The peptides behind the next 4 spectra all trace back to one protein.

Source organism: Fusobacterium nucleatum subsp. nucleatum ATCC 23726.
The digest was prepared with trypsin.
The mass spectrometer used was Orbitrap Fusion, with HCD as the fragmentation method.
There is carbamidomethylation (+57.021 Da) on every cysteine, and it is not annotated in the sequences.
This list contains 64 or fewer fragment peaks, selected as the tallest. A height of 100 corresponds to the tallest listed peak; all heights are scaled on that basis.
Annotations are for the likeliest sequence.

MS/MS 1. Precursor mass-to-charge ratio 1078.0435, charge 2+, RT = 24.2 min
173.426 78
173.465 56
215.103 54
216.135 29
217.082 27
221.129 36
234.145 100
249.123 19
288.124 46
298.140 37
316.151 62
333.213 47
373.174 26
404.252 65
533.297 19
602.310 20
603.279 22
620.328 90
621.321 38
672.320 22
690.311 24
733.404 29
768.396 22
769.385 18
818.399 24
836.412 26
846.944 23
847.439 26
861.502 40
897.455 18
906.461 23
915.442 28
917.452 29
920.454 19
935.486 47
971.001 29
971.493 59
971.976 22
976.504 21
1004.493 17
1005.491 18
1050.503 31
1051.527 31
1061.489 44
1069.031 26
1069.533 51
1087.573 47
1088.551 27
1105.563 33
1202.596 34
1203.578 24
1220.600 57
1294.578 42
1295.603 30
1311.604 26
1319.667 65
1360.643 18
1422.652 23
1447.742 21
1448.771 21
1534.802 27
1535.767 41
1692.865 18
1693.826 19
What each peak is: 234.145 [y2], 333.213 [y3], 404.252 [y4], 533.297 [y5], 620.328 [y6], 733.404 [y7], 861.502 [y8], 1105.563 [y10], 1220.600 [y11], 1319.667 [y12], 1447.742 [y13], 1534.802 [y14], 1692.865 [y16], 846.944 [y16²⁺], 920.454 [y17²⁺], 971.001 [y18²⁺], 215.103 [b2], 316.151 [b3], 836.412 [b8], 935.486 [b9], 1050.503 [b10], 1294.578 [b12], 1422.652 [b13], 1535.767 [b14], 768.396 [b14²⁺], 216.135 [y2-H2O], 602.310 [y6-H2O], 1087.573 [y10-H2O], 1088.551 [y10-NH3], 1202.596 [y11-H2O], 1203.578 [y11-NH3], 298.140 [b3-H2O], 603.279 [b6-H2O], 690.311 [b7-H2O], 818.399 [b8-H2O], 1069.031 [prec-H2O²⁺], 1069.533 [prec-NH3²⁺], 217.082 [internal-DT], 221.129 [internal-TF-CO], 249.123 [internal-TF], 373.174 [internal-EDK], 847.439 [y16²⁺ iso1]
Suggested sequence: VDTFGTSKVDEDKISEAVSK
P(correct): 0.99

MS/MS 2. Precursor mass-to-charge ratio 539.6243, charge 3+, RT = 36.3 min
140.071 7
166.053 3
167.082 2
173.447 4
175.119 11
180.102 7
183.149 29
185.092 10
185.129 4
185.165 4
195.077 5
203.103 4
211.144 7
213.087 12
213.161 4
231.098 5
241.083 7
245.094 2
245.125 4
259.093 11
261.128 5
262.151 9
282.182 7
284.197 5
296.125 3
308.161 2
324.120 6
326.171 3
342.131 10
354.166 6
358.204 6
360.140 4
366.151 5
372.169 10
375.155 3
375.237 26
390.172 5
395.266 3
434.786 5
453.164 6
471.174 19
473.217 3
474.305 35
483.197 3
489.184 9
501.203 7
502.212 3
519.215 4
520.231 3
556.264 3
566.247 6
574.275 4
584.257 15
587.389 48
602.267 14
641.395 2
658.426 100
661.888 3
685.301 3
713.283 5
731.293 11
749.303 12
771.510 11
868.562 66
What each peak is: 175.119 [y1], 262.151 [y2], 375.237 [y3], 474.305 [y4], 587.389 [y5], 658.426 [y6], 771.510 [y7], 868.562 [y8], 434.786 [y8²⁺], 231.098 [b2], 360.140 [b3], 489.184 [b4], 602.267 [b5], 749.303 [b6], 245.125 [y2-NH3], 641.395 [y6-NH3], 213.087 [b2-H2O], 342.131 [b3-H2O], 471.174 [b4-H2O], 584.257 [b5-H2O], 685.301 [b6-CH4SO], 731.293 [b6-H2O], 203.103 [a2], 574.275 [a5], 183.149 [internal-PL-CO], 185.129 [internal-LA], 185.165 [internal-LV-CO], 211.144 [internal-PL], 213.161 [internal-LV], 241.083 [internal-EE-H2O], 245.094 [internal-M(+15.99)P], 259.093 [internal-EE], 261.128 [internal-LM(+15.99)], 282.182 [internal-PLA], 284.197 [internal-ALV], 390.172 [internal-ELM(+15.99)], 395.266 [internal-PLAL], 519.215 [internal-EELM(+15.99)]
Suggested sequence: ETEELM(+15.99)PLALVLSR
P(correct): 0.99

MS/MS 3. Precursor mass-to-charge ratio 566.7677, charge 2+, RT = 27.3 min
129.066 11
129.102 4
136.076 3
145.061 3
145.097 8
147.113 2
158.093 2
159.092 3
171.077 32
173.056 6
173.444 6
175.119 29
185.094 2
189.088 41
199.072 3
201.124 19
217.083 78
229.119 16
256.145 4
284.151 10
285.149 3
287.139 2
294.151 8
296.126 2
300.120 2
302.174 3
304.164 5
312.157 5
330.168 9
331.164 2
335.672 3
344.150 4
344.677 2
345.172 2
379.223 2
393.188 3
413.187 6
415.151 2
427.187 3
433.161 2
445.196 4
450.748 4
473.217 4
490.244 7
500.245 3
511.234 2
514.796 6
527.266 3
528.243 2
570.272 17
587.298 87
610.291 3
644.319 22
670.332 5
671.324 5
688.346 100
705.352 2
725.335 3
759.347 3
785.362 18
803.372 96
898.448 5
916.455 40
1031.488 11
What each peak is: 175.119 [y1], 304.164 [y2], 490.244 [y3], 587.298 [y4], 294.151 [y4²⁺], 688.346 [y5], 344.677 [y5²⁺], 803.372 [y6], 916.455 [y7], 1031.488 [y8], 217.083 [b2], 330.168 [b3], 445.196 [b4], 158.093 [y1-NH3], 287.139 [y2-NH3], 473.217 [y3-NH3], 570.272 [y4-NH3], 285.149 [y4-H2O²⁺], 670.332 [y5-H2O], 671.324 [y5-NH3], 335.672 [y5-H2O²⁺], 785.362 [y6-H2O], 393.188 [y6-H2O²⁺], 898.448 [y7-H2O], 199.072 [b2-H2O], 312.157 [b3-H2O], 427.187 [b4-H2O], 189.088 [a2], 302.174 [a3], 201.124 [internal-DI-CO], 229.119 [internal-DI], 344.150 [internal-DID], 413.187 [internal-PWE], 159.092 [imm(W)]
Suggested sequence: TDIDTPWER
P(correct): 0.99

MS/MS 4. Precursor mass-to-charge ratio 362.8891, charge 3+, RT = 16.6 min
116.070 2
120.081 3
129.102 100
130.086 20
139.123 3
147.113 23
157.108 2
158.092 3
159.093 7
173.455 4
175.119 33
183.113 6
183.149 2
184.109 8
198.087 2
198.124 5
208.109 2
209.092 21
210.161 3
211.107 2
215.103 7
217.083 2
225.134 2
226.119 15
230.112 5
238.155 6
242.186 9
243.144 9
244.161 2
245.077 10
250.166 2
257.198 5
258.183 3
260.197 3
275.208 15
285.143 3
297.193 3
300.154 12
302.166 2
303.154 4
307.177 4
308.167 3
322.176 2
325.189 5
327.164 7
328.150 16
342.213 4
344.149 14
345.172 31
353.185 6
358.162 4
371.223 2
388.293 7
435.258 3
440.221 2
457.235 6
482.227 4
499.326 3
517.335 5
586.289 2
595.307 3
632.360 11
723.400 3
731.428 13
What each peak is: 147.113 [y1], 275.208 [y2], 388.293 [y3], 517.335 [y4], 632.360 [y5], 731.428 [y6], 129.102 [y1-H2O], 130.086 [y1-NH3], 257.198 [y2-H2O], 258.183 [y2-NH3], 499.326 [y4-H2O], 250.166 [y4-H2O²⁺], 308.167 [y5-NH3²⁺], 211.107 [b2-NH3], 342.213 [internal-NKV], 358.162 [internal-DEL]
Suggested sequence: LNKVDELKK
P(correct): 0.99

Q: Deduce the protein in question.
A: S-adenosylmethionine synthase (metK, Q8RGE5).

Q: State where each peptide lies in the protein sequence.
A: ETEELMPLALVLSR (124-137), VDTFGTSKVDEDKISEAVSK (309-328), TDIDTPWER (362-370), LNKVDELKK (371-379).

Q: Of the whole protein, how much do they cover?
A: Covered residues: 52/383 (14%).